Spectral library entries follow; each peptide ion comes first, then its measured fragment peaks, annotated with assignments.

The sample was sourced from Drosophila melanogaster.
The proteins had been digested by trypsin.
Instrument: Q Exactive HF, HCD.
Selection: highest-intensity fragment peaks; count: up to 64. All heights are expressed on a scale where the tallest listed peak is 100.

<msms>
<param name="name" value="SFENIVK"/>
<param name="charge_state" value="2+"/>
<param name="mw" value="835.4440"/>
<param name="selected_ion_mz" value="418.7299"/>
<mz>60.045 62.071 63.118 70.066 71.086 72.082 77.107 84.045 84.082 85.102 85.911 86.097 87.056 91.512 102.055 110.072 118.152 120.081 123.711 129.103 130.087 136.076 142.010 147.113 149.024 162.092 165.398 171.091 173.129 175.121 185.166 189.103 207.113 213.527 217.555 235.109 244.093 246.181 249.126 277.119 303.495 311.172 339.168 357.177 391.163 427.413 445.571 473.309 584.345 602.354 637.290 749.423</mz>
<rel>12.2 2.5 2.4 7.0 5.6 16.7 2.4 2.7 8.2 3.3 2.9 24.2 6.7 2.6 2.9 4.4 2.1 26.5 2.5 8.4 8.9 6.9 2.5 16.7 6.8 4.3 3.3 2.3 5.5 3.5 2.7 2.3 100.0 2.2 9.5 8.6 15.1 13.4 2.9 2.5 10.2 5.4 5.1 17.6 4.7 2.6 2.9 8.3 5.2 24.0 3.2 2.9</rel>
<label>"a1" "" "" "" "" "immonium V" "" "immonium E-H2O" "immonium K-NH3" "" "" "immonium L/I" "immonium N" "" "immonium E" "" "" "immonium F" "" "y1-H2O" "y1-NH3" "" "" "y1" "" "" "" "" "" "" "" "" "a2" "" "" "b2" "internal EN" "y2" "internal FE-CO" "internal FE" "" "" "internal ENI-H2O" "internal ENI" "internal FEN" "" "" "y4" "y5-H2O" "y5" "" "y6"</label>
</msms>
Confidence: confident, 99%

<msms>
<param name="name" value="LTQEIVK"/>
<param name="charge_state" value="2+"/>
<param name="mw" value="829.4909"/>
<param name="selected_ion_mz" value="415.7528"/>
<mz>59.054 64.136 70.066 72.082 74.061 81.241 81.246 81.252 84.045 84.081 86.091 86.097 96.312 101.071 103.548 120.081 125.108 129.103 130.087 133.061 141.014 141.684 142.123 147.113 152.108 157.134 169.134 175.120 187.145 187.335 197.129 199.180 202.107 204.134 215.139 216.123 230.113 233.058 240.098 244.093 246.182 258.109 274.188 288.202 303.452 303.495 353.182 354.168 359.158 359.266 369.139 371.191 371.242 458.223 472.242 488.309 598.359 599.344 616.369 717.417 727.404</mz>
<rel>1.3 1.3 3.6 5.6 3.3 1.8 2.7 1.8 2.7 4.3 3.1 100.0 1.8 3.3 1.5 1.3 2.1 5.9 4.5 2.4 1.7 1.3 7.9 10.9 3.9 2.5 3.1 3.6 18.3 1.4 2.8 3.1 1.3 6.7 8.8 3.1 4.8 3.8 1.6 2.9 6.7 3.9 3.7 1.8 3.0 8.9 2.1 1.6 5.3 4.2 2.9 4.2 2.6 1.7 4.6 5.0 3.5 5.8 13.3 15.3 2.1</rel>
<label>"" "" "" "immonium V" "immonium T" "" "" "" "immonium E-H2O" "immonium K-NH3" "" "immonium L/I" "" "immonium Q" "" "" "" "y1-H2O" "y1-NH3" "" "" "" "" "y1" "" "" "" "" "a2" "" "b2-H2O" "" "" "" "b2" "" "internal TQ" "" "internal QE-H2O" "" "y2" "internal QE" "" "" "" "" "internal QEI-H2O" "" "internal TQE" "y3" "" "internal QEI" "" "" "b4" "y4" "y5-H2O" "y5-NH3" "y5" "y6" ""</label>
</msms>
Confidence: confident, 99%

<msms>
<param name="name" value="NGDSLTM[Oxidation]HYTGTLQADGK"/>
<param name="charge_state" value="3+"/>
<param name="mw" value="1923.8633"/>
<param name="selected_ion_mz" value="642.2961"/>
<mz>136.076 144.077 147.113 156.090 164.711 172.072 173.130 186.123 201.124 204.135 218.349 228.061 235.120 253.045 253.130 269.085 270.072 287.097 303.471 319.161 329.111 334.189 357.102 386.150 390.198 392.914 500.251 501.112 501.231 518.255 521.216 595.793 596.302 631.341 669.311 688.342 719.844 732.388 771.401 776.381 787.888 789.409 810.883 819.885 877.405 878.912 890.460 902.410 905.916 906.403 910.911 948.471 1053.525 1190.576</mz>
<rel>13.6 26.8 18.8 12.1 14.0 58.0 18.0 12.4 12.5 77.6 24.9 18.4 58.1 37.5 12.0 17.4 21.9 19.0 47.6 38.1 18.2 17.6 34.7 14.7 60.2 11.7 16.8 11.8 24.1 47.0 14.8 35.1 19.2 38.5 15.8 24.3 57.2 19.1 14.4 16.0 19.2 85.1 17.0 47.7 20.8 28.5 100.0 16.2 27.2 16.3 34.0 37.7 74.0 38.8</rel>
<label>"immonium Y" "a2" "y1" "" "" "b2" "internal SL-CO" "y2-H2O" "internal SL" "y2" "" "" "" "" "" "b3-H2O" "b3-NH3" "b3" "" "y3" "" "" "b4-NH3" "internal TM[Oxidation]H" "y4" "" "y5-H2O" "" "y5-NH3" "y5" "" "y11(2+)" "" "y6" "y12(2+)" "" "y13(2+)" "y7" "y8-H2O" "y14(2+)" "y15-CH4SO(2+)" "y8" "y15-H2O(2+)" "y15(2+)" "y16(2+)" "" "y9" "" "y17(2+)" "" "" "" "y10" "y11"</label>
</msms>
Confidence: confident, 99%

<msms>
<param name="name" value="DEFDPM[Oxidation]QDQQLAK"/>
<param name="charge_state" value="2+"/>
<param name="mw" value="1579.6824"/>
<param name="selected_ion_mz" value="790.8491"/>
<mz>120.081 142.013 147.113 183.446 196.933 203.723 217.082 218.150 218.338 245.075 253.165 283.176 288.206 303.467 310.497 373.162 505.767 537.767 702.385 830.430 1010.530 1074.534 1076.541 1189.560 1292.598</mz>
<rel>24.4 13.2 15.5 12.2 9.4 10.8 62.5 20.4 19.1 70.5 10.4 9.9 17.2 35.8 10.2 12.1 17.3 100.0 17.3 22.7 37.7 89.0 11.7 22.4 15.7</rel>
<label>"immonium F" "" "y1" "" "" "" "a2" "y2" "" "b2" "" "" "" "" "" "" "y9-CH4SO(2+)" "y9(2+)" "y6" "y7" "y9-CH4SO" "y9" "" "y10" ""</label>
</msms>
Confidence: confident, 99%

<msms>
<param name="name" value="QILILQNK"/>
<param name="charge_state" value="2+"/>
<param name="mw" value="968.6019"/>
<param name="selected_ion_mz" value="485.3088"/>
<mz>70.066 72.082 74.061 77.109 81.345 83.062 84.045 84.081 86.091 86.097 96.318 101.071 102.092 108.737 110.071 120.081 123.712 129.066 129.103 130.086 136.076 142.019 145.097 147.113 164.713 169.134 175.119 185.165 196.144 197.129 199.181 201.123 213.160 214.155 218.222 218.246 224.140 225.123 226.118 227.176 242.150 244.129 244.164 261.156 302.198 303.485 337.222 338.208 340.259 355.235 371.203 372.189 379.680 389.213 423.300 450.308 451.300 476.304 502.299 563.392 615.385 728.469 758.345 770.474</mz>
<rel>7.4 17.9 3.1 2.6 3.3 2.6 6.4 9.6 3.5 100.0 3.2 10.5 2.5 2.6 6.3 11.7 2.5 4.8 16.2 6.5 5.0 2.4 3.2 11.5 2.8 2.8 7.1 17.3 24.2 24.8 11.7 2.9 4.1 37.3 3.7 5.7 15.1 4.2 5.7 11.0 13.9 5.1 4.4 27.7 2.8 11.5 13.9 9.2 3.2 6.9 9.3 13.1 4.0 10.3 4.1 10.6 3.6 25.4 55.7 7.9 30.0 36.3 4.6 3.7</rel>
<label>"" "" "" "" "" "" "immonium Q-NH3" "immonium K-NH3" "" "immonium L/I" "" "a1" "" "" "" "" "" "" "y1-H2O" "y1-NH3" "" "" "" "y1" "" "" "" "" "" "" "internal IL-CO" "" "" "a2" "" "" "b2-H2O" "b2-NH3" "" "internal IL" "b2" "y2-NH3" "" "y2" "" "" "b3-H2O" "b3-NH3" "internal ILI" "b3" "y3-H2O" "y3-NH3" "" "y3" "" "b4-H2O" "" "precursor-H2O(2+)" "y4" "b5-H2O" "y5" "y6" "" ""</label>
</msms>
Confidence: confident, 99%

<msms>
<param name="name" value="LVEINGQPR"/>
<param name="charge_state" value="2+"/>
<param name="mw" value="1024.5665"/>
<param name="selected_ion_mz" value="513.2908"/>
<mz>72.082 86.097 87.979 96.306 108.724 110.453 123.698 136.076 159.113 185.166 213.161 272.172 303.496 392.218 457.255 571.296 684.384 813.426</mz>
<rel>47.9 48.1 13.9 14.5 16.7 13.4 12.3 29.1 14.5 53.4 34.8 21.5 100.0 17.6 16.3 52.6 31.2 98.6</rel>
<label>"immonium V" "immonium L/I" "" "" "" "" "" "" "" "a2" "b2" "y2" "" "" "y4" "y5" "y6" "y7"</label>
</msms>
Confidence: confident, 99%